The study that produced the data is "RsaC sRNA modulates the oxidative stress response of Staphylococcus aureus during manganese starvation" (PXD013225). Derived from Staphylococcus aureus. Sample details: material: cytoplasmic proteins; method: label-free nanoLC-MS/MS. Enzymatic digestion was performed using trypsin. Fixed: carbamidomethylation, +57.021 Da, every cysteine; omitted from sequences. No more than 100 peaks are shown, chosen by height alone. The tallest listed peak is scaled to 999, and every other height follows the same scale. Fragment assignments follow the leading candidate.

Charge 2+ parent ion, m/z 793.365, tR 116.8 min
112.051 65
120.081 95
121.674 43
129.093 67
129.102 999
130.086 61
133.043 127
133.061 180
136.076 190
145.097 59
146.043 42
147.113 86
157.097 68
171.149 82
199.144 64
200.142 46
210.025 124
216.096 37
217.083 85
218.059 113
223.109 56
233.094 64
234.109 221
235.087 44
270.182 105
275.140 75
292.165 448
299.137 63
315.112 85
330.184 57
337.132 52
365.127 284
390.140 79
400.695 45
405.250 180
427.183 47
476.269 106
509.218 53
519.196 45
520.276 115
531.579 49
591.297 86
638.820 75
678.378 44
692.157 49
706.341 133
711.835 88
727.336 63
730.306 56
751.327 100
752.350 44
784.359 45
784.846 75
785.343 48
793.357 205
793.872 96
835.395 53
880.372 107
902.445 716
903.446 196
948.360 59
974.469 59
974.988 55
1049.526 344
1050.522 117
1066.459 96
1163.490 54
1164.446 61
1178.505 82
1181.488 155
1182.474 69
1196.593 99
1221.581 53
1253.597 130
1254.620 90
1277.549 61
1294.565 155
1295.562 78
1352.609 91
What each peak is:
- y1 +N, 133.061
- y2 +T, 234.109
- y6, 751.327
- y7 +E, 880.372
- y8 +W, 1066.459
- y9 +D, 1181.488
- y10 +I, 1294.565
- y11^2 +K, 711.835
- b2 +YK, 292.165
- b3 +I, 405.250
- b4 +D, 520.276
- b6 +WE, 835.395
- b9 +KEE, 1221.581
- b10 +M, 1352.609
- b11^2 +T, 727.336
- y2-18, 216.096
- y2-17, 217.083
- y9-17, 1164.446
- y10-17, 1277.549
- b2-17, 275.140
- parent-18^2, 784.359
- parent-17^2, 784.846
- Y immonium, 136.076
- parent-17^2 iso1, 785.343
- y10 iso1, 1295.562
Rank 1: YKIDWEKEEMTN, firm
PTMs: none
Chemical formula: C70H104N16O24S
Monoisotopic mass: 1584.7130 Da
Share of listed intensity explained: 31%
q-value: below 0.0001
Order not fixed by the main ion series: K7-E9